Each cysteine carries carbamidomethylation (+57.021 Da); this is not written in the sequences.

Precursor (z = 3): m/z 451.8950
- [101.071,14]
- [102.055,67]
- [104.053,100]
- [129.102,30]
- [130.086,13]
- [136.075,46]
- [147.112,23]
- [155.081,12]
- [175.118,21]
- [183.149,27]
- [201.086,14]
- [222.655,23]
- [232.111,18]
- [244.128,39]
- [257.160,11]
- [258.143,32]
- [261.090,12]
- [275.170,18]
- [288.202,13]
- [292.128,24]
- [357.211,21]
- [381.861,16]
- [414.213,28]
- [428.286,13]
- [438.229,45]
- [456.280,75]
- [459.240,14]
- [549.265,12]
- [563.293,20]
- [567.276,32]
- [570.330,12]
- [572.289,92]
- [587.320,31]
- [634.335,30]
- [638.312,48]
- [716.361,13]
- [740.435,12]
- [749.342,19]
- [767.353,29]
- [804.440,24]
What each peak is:
y1 +K	147.112
y2 +Q	275.170
y3 +Y	438.229
y4 +E	567.276
y5 +A	638.312
y6 +E	767.353
b2 +KD	244.128
b3 +L	357.211
b4 +V	456.280
b5 +M	587.320
b6 +E	716.361
y1-H2O	129.102
y1-NH3	130.086
y2-H2O	257.160
y2-NH3	258.143
y4-H2O	549.265
y6-H2O	749.342
a4	428.286
internal-EA	201.086
internal-ME	261.090
internal-YQ	292.128
immonium Q	101.071
immonium E	102.055
immonium M	104.053
immonium Y	136.075
Peptide: KDLVMEAEYQK (very high)
Cleavages seen: 9 of 10
Neutral mass: 1352.663 Da

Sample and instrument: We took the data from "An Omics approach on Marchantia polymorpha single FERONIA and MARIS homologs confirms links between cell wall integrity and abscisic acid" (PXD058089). organism=Marchantia polymorpha. Experimental condition: run type: fraction series; material: thallus with rhizoids; pooled conditions: Tak-1, Tak-2, Mpfer-1, Mpmri-1; extract: strong cation exchange fractionation; fraction: SCX fraction 7. The digesting enzyme was trypsin. Instrument: Q Exactive Plus; fragmentation: HCD.